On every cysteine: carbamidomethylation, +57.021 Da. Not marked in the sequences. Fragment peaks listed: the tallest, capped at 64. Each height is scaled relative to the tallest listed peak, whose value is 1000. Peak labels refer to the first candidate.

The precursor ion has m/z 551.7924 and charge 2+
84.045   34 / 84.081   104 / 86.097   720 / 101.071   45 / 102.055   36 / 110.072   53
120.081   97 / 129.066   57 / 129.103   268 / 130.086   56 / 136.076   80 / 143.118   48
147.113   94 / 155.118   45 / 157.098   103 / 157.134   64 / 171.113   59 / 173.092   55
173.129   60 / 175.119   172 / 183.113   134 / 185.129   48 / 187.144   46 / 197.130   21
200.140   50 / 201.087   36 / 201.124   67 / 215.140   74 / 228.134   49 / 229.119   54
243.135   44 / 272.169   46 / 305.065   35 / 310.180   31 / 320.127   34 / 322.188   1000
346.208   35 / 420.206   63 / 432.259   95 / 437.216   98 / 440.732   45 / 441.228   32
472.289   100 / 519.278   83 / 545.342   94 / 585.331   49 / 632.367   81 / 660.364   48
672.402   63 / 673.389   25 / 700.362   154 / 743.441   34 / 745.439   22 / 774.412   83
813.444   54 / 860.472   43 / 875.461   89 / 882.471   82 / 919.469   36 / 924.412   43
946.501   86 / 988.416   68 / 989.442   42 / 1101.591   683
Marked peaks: immonium L/I = 86.097, a2 = 129.103, b2 = 157.098, y1 = 175.119, a3 = 200.140, b3 = 228.134, y4 = 432.259, y5 = 545.342, y6 = 660.364, y7 = 774.412, y8 = 875.461, y9 = 946.501
Ranked matches: {"GVATNDLGISR": "90%"}
Mods: none
Matched intensity: 29%
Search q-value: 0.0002
Protein: Electron transfer flavoprotein-ubiquinone oxidoreductase (SMACR_03404, A0A8S8ZU41)
Position in protein: 244-254
Precursor neutral mass: 1101.570 Da
Order not shown by the fragments: G1-V2, G8-S10

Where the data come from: Sample source (organism): Sordaria macrospora. Sample conditions: material: mycelium; medium: biomalt maize medium (BMM), liquid; time: 3 days growth; extract: anti-TagRFP-T pulldown, in-gel tryptic digest. Enzyme: trypsin. Instrument: Q Exactive HF. Peaks come from MaxQuant's processed lists, in which most multiply charged fragments are given as 1+.